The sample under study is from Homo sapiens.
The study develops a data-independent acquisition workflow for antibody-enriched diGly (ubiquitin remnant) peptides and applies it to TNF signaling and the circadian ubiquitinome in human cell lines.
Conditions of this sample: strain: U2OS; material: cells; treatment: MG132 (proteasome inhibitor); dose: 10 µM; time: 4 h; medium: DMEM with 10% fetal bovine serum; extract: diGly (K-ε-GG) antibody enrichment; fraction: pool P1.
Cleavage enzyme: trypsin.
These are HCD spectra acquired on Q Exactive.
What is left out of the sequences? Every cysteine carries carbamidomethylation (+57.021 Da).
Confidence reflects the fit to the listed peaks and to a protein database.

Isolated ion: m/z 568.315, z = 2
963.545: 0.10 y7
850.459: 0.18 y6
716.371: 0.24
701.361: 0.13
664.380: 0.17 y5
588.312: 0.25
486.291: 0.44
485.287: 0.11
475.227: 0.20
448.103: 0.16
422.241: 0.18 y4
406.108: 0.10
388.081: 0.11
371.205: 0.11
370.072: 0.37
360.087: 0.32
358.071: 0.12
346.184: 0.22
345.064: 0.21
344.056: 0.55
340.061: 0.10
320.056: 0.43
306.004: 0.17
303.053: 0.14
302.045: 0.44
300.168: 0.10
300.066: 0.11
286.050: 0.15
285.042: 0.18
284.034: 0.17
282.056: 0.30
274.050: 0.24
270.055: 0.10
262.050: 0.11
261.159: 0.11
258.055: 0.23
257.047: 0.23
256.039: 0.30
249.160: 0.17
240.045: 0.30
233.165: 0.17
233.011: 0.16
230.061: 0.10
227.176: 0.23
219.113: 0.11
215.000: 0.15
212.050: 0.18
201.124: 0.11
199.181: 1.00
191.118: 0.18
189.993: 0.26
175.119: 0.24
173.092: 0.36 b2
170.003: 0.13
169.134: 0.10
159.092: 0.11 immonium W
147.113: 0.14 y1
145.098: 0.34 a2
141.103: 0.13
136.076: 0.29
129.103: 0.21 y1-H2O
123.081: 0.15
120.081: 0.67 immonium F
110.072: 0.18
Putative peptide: TALWK[GG]AGFK
Confidence in the match: firm
Alternatives: none close
Calculated mass: 1134.6186 Da
Share of listed intensity explained: 17%
Bonds covered: 5 of 8
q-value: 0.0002
Organism: Homo sapiens
Residues whose order the peaks leave open: T1-A2, A6-F8